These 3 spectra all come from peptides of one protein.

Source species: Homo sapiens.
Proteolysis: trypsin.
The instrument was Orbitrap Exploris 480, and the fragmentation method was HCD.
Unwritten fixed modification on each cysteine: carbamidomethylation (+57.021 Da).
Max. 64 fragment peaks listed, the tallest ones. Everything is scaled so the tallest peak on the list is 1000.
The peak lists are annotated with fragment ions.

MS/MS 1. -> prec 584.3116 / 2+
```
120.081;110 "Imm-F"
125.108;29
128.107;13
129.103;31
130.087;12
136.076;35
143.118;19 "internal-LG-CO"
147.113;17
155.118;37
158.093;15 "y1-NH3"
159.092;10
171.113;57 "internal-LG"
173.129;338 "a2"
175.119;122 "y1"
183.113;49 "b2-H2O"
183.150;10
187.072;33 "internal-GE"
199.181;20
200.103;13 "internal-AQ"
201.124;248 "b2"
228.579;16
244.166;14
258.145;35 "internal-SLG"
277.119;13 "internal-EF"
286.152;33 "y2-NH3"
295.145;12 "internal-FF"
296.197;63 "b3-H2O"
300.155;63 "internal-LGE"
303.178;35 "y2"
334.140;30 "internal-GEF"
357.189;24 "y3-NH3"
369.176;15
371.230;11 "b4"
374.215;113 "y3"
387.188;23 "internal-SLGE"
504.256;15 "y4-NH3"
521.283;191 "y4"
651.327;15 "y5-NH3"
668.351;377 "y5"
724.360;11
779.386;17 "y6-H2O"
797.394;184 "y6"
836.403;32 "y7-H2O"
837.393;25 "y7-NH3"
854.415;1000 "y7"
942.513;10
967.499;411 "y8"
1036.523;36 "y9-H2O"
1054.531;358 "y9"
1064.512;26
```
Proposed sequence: LSLGEFFAQR
Reliability: 0.99

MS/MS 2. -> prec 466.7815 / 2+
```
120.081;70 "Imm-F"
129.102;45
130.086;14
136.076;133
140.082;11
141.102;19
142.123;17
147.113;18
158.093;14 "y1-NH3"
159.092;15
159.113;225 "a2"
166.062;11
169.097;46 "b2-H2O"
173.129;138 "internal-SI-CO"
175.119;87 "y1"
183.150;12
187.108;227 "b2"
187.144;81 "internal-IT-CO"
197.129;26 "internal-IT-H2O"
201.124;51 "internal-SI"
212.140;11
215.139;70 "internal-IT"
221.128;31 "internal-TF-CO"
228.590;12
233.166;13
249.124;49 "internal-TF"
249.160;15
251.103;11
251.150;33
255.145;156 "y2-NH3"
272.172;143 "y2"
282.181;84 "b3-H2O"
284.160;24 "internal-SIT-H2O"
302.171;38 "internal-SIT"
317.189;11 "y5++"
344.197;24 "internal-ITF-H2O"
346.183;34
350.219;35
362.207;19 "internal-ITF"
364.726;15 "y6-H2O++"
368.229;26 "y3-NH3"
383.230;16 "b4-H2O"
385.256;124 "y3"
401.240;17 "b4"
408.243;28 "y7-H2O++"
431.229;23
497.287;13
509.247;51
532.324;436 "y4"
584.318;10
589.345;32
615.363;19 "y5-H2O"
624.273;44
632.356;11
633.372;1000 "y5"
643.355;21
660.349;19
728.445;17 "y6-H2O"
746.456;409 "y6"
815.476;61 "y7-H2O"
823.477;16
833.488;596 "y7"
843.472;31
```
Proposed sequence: VSITFLPR
Reliability: 0.99

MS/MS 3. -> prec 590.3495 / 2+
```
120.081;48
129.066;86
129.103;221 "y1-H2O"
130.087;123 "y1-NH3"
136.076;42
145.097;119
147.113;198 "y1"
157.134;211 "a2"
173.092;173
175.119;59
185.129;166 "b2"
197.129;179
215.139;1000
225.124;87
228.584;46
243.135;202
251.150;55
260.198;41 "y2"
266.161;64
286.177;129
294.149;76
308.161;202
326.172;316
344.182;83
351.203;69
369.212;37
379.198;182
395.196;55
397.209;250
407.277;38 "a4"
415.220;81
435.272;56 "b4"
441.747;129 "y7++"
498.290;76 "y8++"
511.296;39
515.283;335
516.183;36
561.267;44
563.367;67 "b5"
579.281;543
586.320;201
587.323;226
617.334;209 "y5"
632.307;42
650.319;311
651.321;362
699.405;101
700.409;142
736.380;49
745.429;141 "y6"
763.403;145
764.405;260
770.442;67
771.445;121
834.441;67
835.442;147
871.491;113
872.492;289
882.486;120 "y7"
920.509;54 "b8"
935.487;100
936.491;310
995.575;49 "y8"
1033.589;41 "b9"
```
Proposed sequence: ALLHKPEMIK
Reliability: 0.99

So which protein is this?
Centrosomal protein of 192 kDa (CEP192, Q8TEP8).